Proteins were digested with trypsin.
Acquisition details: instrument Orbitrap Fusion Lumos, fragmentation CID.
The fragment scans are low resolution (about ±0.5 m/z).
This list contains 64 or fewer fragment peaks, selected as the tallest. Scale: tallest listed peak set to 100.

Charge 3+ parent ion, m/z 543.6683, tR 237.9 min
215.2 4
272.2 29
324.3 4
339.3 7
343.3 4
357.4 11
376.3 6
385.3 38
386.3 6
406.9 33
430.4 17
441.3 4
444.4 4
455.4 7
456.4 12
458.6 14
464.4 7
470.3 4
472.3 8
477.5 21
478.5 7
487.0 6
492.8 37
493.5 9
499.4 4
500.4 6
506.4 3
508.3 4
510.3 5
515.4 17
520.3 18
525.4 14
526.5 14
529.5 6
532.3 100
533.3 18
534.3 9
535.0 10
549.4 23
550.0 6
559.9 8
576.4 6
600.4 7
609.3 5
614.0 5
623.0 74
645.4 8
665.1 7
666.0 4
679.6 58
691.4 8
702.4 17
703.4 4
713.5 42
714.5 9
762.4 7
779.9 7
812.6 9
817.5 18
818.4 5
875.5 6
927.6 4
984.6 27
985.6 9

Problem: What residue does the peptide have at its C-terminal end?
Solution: Arginine, R.

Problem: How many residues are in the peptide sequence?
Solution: It has 13 residues.

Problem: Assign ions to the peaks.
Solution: 272.2 = y2, 343.3 = b1, 357.4 = b5²⁺, 385.3 = y3, 386.3 = y3 13C, 406.9 = b6²⁺, 456.4 = b2, 458.6 = y8²⁺, 464.4 = b7²⁺, 492.8 = b8²⁺, 515.4 = a3 or y9²⁺, 525.4 = b3-H2O, 532.3 = y4, 533.3 = y4 13C, 535.0 = y10-H2O²⁺, 549.4 = b9²⁺, 600.4 = b4, 623.0 = b10²⁺, 645.4 = y5, 679.6 = b11²⁺, 702.4 = y6, 703.4 = y6 13C, 713.5 = b5, 714.5 = b5 13C, 812.6 = b6, 817.5 = y7, 818.4 = y7 13C, 927.6 = b7, 984.6 = b8, 985.6 = b8 13C

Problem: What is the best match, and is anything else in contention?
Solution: [TMT6plex]-IISGIVDGIFLPR [almost certain]

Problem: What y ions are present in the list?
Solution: y2, y3, y4, y5, y6, y7 and y8.